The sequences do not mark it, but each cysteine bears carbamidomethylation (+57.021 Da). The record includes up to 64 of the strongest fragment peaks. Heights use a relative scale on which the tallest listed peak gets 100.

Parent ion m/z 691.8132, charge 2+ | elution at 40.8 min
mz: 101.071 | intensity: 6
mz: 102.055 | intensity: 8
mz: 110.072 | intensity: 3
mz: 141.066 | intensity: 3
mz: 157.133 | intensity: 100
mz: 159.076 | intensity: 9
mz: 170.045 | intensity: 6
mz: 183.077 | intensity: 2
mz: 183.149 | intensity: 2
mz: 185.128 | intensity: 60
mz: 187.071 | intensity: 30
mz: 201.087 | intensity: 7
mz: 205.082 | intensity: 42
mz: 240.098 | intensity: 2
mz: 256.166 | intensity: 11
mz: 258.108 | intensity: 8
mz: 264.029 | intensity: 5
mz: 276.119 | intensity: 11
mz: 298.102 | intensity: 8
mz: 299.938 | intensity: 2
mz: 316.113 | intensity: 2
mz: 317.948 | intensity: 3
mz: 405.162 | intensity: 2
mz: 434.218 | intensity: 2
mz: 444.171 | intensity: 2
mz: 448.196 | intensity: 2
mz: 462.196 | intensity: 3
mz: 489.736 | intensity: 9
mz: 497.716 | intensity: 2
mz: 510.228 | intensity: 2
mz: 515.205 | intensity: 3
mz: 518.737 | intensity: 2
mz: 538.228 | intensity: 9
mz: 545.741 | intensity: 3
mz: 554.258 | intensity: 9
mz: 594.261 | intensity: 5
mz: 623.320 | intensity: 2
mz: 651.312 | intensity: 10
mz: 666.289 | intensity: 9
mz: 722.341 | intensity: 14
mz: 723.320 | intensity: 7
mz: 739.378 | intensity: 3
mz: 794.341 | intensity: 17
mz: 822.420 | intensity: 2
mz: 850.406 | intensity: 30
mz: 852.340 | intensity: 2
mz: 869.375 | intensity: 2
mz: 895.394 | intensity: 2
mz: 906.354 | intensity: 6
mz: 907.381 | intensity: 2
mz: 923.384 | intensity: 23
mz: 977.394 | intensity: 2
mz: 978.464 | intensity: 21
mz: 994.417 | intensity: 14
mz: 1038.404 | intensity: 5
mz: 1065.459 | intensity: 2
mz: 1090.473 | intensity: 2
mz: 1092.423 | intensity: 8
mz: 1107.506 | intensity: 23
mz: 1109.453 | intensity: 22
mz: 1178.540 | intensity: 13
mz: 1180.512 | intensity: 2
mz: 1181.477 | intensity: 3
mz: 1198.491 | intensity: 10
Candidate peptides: {"AIAEEHAQQEADA": "very strong"}
Modifications: none; Theoretical neutral mass: 1381.6110 Da; Precursor error: +0.6 ppm; Intensity explained: 74%; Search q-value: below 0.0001; Source protein: Chromosome partitioning protein (PA4685, Q9HVB0); Precursor neutral mass: 1381.612 Da
Marked peaks: immonium Q 101.07, immonium E 102.06, immonium H 110.07, a2+ 157.13, int(AE-H2O) 183.08, b2+ 185.13, y2-H2O+ 187.07, int(AE) 201.09, y2+ 205.08, b3+ 256.17, y3-H2O+ 258.11, y3+ 276.12, int(EAD-H2O) 298.10, int(EAD) 316.11, y4+ 405.16, int(QEAD) 444.17, b9++ 489.74, y5-H2O+ 515.21, b10-NH3++ 545.74, b10++ 554.26, b6+ 651.31, b7+ 722.34, b8+ 850.41, y8+ 869.38, b9+ 978.46, b10-NH3+ 1090.47, b10+ 1107.51, y10-H2O+ 1109.45, b11+ 1178.54, y11-NH3+ 1181.48, y11+ 1198.49

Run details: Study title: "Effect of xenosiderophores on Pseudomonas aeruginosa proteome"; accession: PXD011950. The specimen is from Pseudomonas aeruginosa PAO1. The sample: strain: PAO1; material: cell lysate; medium: iron-starvation medium. The enzyme used for digestion was trypsin. Instrument = Q Exactive.